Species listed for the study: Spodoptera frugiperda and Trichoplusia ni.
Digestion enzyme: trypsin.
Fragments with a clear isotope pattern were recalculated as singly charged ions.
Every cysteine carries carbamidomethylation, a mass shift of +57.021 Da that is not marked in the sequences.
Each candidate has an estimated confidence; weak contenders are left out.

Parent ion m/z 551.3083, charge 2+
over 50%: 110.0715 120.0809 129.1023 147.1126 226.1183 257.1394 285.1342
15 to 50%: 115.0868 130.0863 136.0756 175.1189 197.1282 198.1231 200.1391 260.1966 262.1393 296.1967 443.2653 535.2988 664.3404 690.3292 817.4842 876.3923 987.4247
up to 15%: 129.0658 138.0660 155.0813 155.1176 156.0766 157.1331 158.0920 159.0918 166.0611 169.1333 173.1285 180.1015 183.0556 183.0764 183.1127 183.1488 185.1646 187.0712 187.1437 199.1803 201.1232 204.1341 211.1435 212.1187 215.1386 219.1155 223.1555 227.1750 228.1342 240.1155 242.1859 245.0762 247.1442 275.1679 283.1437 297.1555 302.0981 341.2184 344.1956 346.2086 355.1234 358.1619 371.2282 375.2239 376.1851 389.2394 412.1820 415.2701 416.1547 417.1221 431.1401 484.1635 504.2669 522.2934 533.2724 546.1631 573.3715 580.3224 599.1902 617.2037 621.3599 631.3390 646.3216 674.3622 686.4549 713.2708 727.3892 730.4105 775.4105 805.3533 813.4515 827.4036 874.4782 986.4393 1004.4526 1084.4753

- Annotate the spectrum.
  y1 (147.1126) | y2 (262.1393) | y3 (375.2239) | y4 (522.2934) | y5 (621.3599) | y7 (817.4842) | b2 (285.1342) | b5 (580.3224) | b6 (727.3892) | y1-H2O (129.1023) | y1-NH3 (130.0863) | a2 (257.1394) | int(PVV) (296.1967) | int(FPV) (344.1956) | int(FID) (376.1851) | int(FPVV) (443.2653) | Imm-H (110.0715) | Imm-F (120.0809)

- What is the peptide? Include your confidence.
  HFPVVFIDK - 0.99

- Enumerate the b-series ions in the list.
  b2, b5 and b6.